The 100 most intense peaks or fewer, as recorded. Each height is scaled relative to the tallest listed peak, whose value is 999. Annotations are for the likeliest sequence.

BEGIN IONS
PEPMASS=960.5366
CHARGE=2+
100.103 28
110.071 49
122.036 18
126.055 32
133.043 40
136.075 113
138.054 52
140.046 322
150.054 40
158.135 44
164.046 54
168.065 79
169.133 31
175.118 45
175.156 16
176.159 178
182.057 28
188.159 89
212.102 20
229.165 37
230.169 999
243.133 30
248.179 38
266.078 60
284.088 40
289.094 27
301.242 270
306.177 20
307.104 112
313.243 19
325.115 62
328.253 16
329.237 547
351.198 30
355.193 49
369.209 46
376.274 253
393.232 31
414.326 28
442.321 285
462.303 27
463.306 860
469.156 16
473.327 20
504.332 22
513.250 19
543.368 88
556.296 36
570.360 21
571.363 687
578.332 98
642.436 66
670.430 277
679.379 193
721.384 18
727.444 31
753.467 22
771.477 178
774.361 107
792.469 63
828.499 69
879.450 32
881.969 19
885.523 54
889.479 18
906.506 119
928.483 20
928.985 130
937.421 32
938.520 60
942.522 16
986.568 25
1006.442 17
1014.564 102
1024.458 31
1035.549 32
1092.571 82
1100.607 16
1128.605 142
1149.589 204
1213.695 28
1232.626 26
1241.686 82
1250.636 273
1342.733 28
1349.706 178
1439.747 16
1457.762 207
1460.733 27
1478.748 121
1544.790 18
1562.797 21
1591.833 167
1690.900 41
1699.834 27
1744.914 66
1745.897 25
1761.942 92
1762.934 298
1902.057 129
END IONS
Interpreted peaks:
ion	m/z
y1	376.274
y2	463.306
y3	578.332
y4	679.379
y5	792.469
y6	906.506
y7	1035.549
y8	1092.571
y9	1149.589
y10	1250.636
y11	1349.706
y12	1478.748
y13	1591.833
b1	329.237
b2	442.321
b3	571.363
b4	670.430
b5	771.477
b6	828.499
b7	885.523
b8	1014.564
b9	1128.605
b10	1241.686
b11	1342.733
b12	1457.762
b13	1544.790
y6-NH3	889.479
y10-H2O	1232.626
y12-H2O	1460.733
b5-H2O	753.467
b12-H2O	1439.747
a1	301.242
a2	414.326
a3	543.368
a4	642.436
a8	986.568
a9	1100.607
a10	1213.695
internal LE	243.133
tag ion	230.169
Peptide matches:
- (tmt)-VLEVTGGENITDSK(tmt) (prob. 0.99)
Modified residues: a TMT 6/10/11-plex tag on the N-terminus and a TMT 6/10/11-plex tag on K14
Error: -1.6 ppm
Share of listed intensity explained: 68%
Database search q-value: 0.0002
Species: Nematostella vectensis
Residues the ladder does not order: none

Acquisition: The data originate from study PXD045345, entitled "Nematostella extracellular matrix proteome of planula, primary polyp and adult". Material from Nematostella vectensis was analysed. Sample details: material: decellularized mesoglea (extracellular matrix). Protease used: trypsin. MS instrument: Q Exactive.